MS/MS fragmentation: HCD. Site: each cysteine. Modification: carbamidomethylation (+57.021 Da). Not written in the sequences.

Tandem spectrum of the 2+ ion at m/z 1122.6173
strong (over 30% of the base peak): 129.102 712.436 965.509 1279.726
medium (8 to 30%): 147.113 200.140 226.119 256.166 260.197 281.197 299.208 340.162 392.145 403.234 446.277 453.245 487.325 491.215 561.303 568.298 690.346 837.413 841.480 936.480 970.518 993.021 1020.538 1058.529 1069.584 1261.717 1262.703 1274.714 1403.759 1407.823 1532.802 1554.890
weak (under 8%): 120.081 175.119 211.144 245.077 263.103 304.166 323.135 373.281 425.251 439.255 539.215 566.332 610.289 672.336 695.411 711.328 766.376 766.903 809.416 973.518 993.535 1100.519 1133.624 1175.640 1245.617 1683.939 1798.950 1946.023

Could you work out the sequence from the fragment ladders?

A precursor at m/z 1122.6173 with charge 2+ means a neutral mass of 2243.220 Da.

y series, read from the C-terminus, starting from water plus a proton (19.018):
y1 147.113: +128.095 = K
y2 260.197: +113.084 = L/I
y3 373.281: +113.084 = L/I
y4 487.325: +114.044 = N
y6 712.436: +225.111 = a gap that could be P + Q
y7 841.480: +129.044 = E
y8 970.518: +129.038 = E
y9 1069.584: +99.066 = V
y11 1279.726: +210.142 = a gap that could be L/I + P
y12 1407.823: +128.097 = K
y13 1554.890: +147.067 = F
y14 1683.939: +129.049 = E
y15 1798.950: +115.011 = D
y16 1946.023: +147.073 = F
Beyond the last y ion, up to the whole peptide (MH+): 298.20 = a gap of unknown composition

b ions, from the N-terminus, starting at a proton (1.007):
b2 200.140: +199.133 = a gap that could be A + K
b3 299.208: +99.068 = V
b4 446.277: +147.069 = F
b5 561.303: +115.026 = D
b6 690.346: +129.043 = E
b7 837.413: +147.067 = F
b8 965.509: +128.096 = K
b10 1175.640: +210.131 = a gap that could be L/I + P
b11 1274.714: +99.074 = V
b12 1403.759: +129.045 = E
b13 1532.802: +129.043 = E

Partial sequence: [199.133 Da]VFDEFK[210.131 Da]VEE[225.111 Da]NLLK. Leu and Ile weigh the same, so both are written L.

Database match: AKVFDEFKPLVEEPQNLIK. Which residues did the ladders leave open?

AK weighs 199.132, for the gap of 199.133.
PL weighs 210.137, for the gap of 210.131.
PQ weighs 225.111, for the gap of 225.111.
The peptide's calculated mass is 2243.220 Da.

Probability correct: 99%
Fragment ions: imm. F (120.08), y1-18 (129.10), y1 (147.11), b2 (200.14), int PL (211.14), int PQ (226.12), int DE (245.08), y2 (260.20), int FD (263.10), b3-18 (281.20), b3 (299.21), int PQN (340.16), y3 (373.28), int FDE (392.15), int PLVE (439.26), b4 (446.28), int PQNL (453.25), y4 (487.33), int VFDE (491.22), int FDEF (539.22), b5 (561.30), int PQNLI (566.33), int PLVEE (568.30), b6-18 (672.34), b6 (690.35), y6-17 (695.41), y6 (712.44), b13^2+ (766.90), a7 (809.42), b7 (837.41), y7 (841.48), b16^2+ (936.48), b8 (965.51), y8 (970.52), y16^2+ (973.52), b17^2+ (993.02), y9 (1069.58), b10 (1175.64), y11-18 (1261.72), y11-17 (1262.70), b11 (1274.71), y11 (1279.73), b12 (1403.76), y12 (1407.82), b13 (1532.80), y13 (1554.89), y14 (1683.94), y15 (1798.95), y16 (1946.02)